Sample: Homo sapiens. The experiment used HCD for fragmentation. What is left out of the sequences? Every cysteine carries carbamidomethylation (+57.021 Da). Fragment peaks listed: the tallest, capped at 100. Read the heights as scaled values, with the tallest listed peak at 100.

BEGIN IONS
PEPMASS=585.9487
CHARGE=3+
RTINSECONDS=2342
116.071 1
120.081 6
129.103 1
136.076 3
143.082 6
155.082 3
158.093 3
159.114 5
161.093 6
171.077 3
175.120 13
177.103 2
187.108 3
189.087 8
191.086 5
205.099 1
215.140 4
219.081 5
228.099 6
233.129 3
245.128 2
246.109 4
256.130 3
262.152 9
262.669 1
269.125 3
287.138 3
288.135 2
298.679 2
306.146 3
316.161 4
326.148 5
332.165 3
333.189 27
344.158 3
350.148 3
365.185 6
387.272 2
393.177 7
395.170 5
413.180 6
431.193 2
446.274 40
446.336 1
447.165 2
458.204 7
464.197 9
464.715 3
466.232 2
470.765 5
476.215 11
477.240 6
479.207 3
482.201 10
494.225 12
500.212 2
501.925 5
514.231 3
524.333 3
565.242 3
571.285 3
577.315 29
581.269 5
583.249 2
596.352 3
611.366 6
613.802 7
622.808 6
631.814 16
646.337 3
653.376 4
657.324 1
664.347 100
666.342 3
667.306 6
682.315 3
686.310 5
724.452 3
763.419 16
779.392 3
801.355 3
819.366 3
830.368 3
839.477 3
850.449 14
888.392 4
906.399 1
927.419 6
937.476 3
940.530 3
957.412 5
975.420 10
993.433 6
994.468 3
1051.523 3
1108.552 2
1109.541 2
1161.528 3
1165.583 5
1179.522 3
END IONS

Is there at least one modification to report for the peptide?
Negative.

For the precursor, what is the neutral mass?
The value is 1754.824 Da, the product of (m/z − 1.00728) and 3.

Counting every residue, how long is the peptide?
The peptide has 19 residues.

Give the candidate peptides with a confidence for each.
TSGFTPGGGGSSVSMIASR (confidence 0.90)

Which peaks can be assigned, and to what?
175.120 y1 | 262.152 y2 | 333.189 y3 | 446.274 y4 | 577.315 y5 | 664.347 y6 | 763.419 y7 | 850.449 y8 | 937.476 y9 | 1051.523 y11 | 1108.552 y12 | 631.814 y14^2 | 189.087 b2 | 246.109 b3 | 393.177 b4 | 494.225 b5 | 819.366 b10 | 906.399 b11 | 993.433 b12 | 1179.522 b14 | 158.093 y1-NH3 | 245.128 y2-NH3 | 316.161 y3-NH3 | 646.337 y6-H2O | 622.808 y14-H2O^2 | 171.077 b2-H2O | 228.099 b3-H2O | 476.215 b5-H2O | 801.355 b10-H2O | 888.392 b11-H2O | 975.420 b12-H2O | 1161.528 b14-H2O | 161.093 a2 | 365.185 a4 | 466.232 a5 | 155.082 PG internal | 159.114 SV-CO internal | 177.103 GF-CO internal | 187.108 SV internal | 191.086 SM-CO internal | 205.099 GF internal | 219.081 SM internal | 256.130 TPG internal | 269.125 PGGG internal | 288.135 GFT-H2O internal | 306.146 GFT internal | 326.148 PGGGG internal | 332.165 SMI internal | 413.180 PGGGGS internal | 120.081 imm F

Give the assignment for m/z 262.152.
m/z 262.152 is labelled y2, which refers to the last 2 residues (SR), charge 1+.

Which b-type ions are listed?
b2, b3, b4, b5, b10, b11, b12 and b14.

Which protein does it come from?
Nuclear autoantigenic sperm protein (NASP, P49321), residues 679 to 697.